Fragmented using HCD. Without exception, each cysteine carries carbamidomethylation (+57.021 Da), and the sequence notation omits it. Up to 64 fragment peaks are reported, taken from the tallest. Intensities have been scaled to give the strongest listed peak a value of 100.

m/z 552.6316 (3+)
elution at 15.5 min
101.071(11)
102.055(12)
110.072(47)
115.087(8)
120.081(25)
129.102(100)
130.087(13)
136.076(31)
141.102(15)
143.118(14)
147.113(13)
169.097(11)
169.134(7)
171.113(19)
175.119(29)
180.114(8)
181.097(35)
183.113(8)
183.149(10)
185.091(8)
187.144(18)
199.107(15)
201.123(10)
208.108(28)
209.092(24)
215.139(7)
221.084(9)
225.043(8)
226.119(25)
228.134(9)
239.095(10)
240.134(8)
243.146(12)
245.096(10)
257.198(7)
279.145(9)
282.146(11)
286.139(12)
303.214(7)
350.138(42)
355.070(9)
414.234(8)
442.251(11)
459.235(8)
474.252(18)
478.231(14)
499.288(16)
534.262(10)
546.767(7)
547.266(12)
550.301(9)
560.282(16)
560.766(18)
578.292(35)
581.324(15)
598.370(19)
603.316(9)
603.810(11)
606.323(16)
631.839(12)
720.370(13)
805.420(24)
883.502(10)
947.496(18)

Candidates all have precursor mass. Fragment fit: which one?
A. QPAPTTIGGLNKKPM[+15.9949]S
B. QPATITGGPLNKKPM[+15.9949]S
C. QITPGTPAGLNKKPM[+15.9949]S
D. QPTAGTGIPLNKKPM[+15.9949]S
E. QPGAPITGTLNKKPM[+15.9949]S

A; QPAPTTIGGLNKKPM[+15.9949]S. b and y ions that find a matching peak: 9 for A, 5 for B, 4 for C, 5 for D and 5 for E.

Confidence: 99%
What each peak is:
350.138,y3
478.231,y4
606.323,y5
720.370,y6
947.496,y9
474.252,y9^2
581.324,y11^2
631.839,y12^2
226.119,b2
286.139,y3-64
414.234,y4-64
883.502,y9-64
442.251,y9-64^2
208.108,b2-18
209.092,b2-17
279.145,b3-18
578.292,b6-18
805.420,b9-18
101.071,a1
228.134,IGG internal